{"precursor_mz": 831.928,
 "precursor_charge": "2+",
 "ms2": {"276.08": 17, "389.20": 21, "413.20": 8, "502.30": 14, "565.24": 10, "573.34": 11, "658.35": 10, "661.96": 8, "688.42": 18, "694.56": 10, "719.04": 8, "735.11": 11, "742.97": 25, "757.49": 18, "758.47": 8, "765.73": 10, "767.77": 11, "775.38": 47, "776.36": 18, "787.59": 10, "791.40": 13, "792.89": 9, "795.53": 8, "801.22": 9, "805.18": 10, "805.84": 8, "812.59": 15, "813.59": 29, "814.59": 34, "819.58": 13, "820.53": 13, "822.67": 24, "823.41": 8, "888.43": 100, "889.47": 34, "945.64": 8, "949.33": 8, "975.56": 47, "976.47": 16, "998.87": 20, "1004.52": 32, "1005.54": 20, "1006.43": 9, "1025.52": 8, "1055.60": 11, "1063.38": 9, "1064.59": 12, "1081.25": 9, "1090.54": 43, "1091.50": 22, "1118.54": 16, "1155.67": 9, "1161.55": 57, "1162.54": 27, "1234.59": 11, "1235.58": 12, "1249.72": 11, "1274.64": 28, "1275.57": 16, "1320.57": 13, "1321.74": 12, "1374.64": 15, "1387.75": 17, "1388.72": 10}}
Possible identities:
- FQIIADSPPEYIGGR	99%
Calculated monoisotopic mass: 1661.8413 Da
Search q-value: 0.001
Protein: Histidine decarboxylase (KP509_17G003300, A0A8T2SSD4)
Position in protein: 405-419
Neutral mass: 1661.841 Da
Residues whose order the peaks leave open: F1-Q2, P9-E10, Y11-I12, G13-R15
Fragment annotation:
| m/z | ion |
|---|---|
| 276.08 | b2 |
| 389.20 | b3 |
| 502.30 | b4 |
| 565.24 | y5 |
| 573.34 | b5 |
| 688.42 | b6 |
| 694.56 | y13++ |
| 775.38 | b7 |
| 776.36 | b7 isotope |
| 791.40 | y7 |
| 888.43 | y8 |
| 889.47 | y8 isotope |
| 975.56 | y9 |
| 976.47 | y9 isotope |
| 1090.54 | y10 |
| 1091.50 | y10 isotope |
| 1161.55 | y11 |
| 1162.54 | y11 isotope |
| 1274.64 | y12 |
| 1275.57 | y12 isotope |
| 1374.64 | b12 |
| 1387.75 | y13 |
| 1388.72 | y13 isotope |

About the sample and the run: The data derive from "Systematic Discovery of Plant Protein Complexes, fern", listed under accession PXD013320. Sampled organism(s): Ceratopteris richardii. Native protein complexes of fern (Ceratopteris richardii) frond extract were separated by size exclusion chromatography to profile co-fractionating proteins. Runs are consecutive fractions of a single separation, with no treatment comparison. Peptides were generated by digestion with trypsin. Run on Orbitrap Fusion. Fragment tolerance: 0.5 m/z.